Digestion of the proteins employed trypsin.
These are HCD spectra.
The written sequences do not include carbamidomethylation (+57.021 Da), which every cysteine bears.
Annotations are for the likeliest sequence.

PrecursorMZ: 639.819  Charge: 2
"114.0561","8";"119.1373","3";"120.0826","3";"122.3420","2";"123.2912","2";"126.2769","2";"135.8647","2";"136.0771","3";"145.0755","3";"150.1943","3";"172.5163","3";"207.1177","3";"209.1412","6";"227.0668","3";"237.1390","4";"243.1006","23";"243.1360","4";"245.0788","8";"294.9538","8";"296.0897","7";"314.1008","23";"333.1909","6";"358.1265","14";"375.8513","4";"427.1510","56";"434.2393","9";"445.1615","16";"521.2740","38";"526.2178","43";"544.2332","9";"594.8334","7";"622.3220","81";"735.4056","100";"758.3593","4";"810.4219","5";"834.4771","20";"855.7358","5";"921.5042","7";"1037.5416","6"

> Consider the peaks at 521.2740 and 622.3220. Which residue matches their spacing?
Observed 101.0480, residue mass 101.0477, matched to threonine (T).

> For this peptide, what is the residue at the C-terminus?
Arginine [R].

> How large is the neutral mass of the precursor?
Applying (m/z − 1.00728) × 2 yields 1277.623 Da.

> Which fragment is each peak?
333.1909 is y3 +TGR, 434.2393 is y4 +T, 521.2740 is y5 +S, 622.3220 is y6 +T, 735.4056 is y7 +L, 834.4771 is y8 +V, 921.5042 is y9 +S, 445.1615 is b4, 544.2332 is b5 +V, 758.3593 is b7 +LT

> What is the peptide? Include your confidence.
- [Carbamyl]-AENSVLTSTTGR - almost certain, 99%